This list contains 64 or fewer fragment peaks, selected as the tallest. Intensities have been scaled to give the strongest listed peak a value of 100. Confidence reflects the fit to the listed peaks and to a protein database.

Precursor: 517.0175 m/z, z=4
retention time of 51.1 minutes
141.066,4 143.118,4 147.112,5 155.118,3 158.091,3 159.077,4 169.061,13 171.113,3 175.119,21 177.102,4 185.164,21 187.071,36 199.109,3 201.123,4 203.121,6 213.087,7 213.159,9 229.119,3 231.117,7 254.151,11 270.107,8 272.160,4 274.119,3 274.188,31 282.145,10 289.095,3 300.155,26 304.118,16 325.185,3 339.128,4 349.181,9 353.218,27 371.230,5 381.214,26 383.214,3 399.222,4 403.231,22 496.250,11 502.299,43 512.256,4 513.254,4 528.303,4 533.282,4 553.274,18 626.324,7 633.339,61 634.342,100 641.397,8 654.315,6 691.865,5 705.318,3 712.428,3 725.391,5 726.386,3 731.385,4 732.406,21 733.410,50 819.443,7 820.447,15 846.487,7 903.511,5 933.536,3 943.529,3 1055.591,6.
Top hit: KREPLNFGIPDGSTGFSSR 90%
Precursor mass error: +1.0 ppm
Matched intensity: 24%
Bond coverage: 7 of 18
Measured neutral mass: 2064.041 Da
Order taken from the database: K1-I9, P10-D11, G12-S13
Labelled peaks: b11++ (634.342) | y1+ (175.119) | y5+ (553.274) | y4+ (496.250) | y3+ (349.181) | internal-PDG (270.107) | y6+ (654.315) | b9+ (1055.591) | b9++ (528.303) | y1-NH3+ (158.091) | internal-PLN (325.185)
Probable second peptide in the scan: EGLVMVEVR [z=2] - b2+ (187.071) | y2+ (274.188) | b3+ (300.155) | b4+ (399.222) | y3+ (403.231) | y4+ (502.299) | y5+ (633.339) | y6+ (732.406)

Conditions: Origin (species): Bos taurus. Sample details: material: anterior pituitary; time: 21 weeks of age. For digestion, trypsin was used. Fragment spectra were generated by HCD and measured on Q Exactive HF.